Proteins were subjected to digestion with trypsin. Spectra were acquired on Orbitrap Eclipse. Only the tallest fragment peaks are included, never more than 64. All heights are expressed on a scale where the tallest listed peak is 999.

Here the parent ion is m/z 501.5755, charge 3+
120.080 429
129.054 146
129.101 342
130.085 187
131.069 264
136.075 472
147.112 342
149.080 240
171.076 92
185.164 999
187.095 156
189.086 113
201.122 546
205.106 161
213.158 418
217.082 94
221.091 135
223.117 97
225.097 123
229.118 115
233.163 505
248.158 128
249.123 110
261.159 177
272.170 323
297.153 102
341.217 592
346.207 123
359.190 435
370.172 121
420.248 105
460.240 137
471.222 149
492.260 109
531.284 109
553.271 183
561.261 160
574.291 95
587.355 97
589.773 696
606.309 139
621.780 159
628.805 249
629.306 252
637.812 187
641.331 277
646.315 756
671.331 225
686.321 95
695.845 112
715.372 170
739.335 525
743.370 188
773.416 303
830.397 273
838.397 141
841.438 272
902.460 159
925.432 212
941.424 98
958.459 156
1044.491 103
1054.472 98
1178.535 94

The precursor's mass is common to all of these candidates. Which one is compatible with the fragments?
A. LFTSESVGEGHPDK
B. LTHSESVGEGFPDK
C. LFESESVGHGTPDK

The answer is A, LFTSESVGEGHPDK.

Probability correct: 99%
Fragment annotation: 120.080 imm(F), 129.101 y1-H2O+, 130.085 y1-NH3+, 147.112 y1+, 233.163 a2+, 261.159 b2+, 359.190 y3+, 370.172 y7++, 553.271 y5+, 621.780 y12++, 739.335 y7+, 838.397 y8+, 925.432 y9+, 1054.472 y10+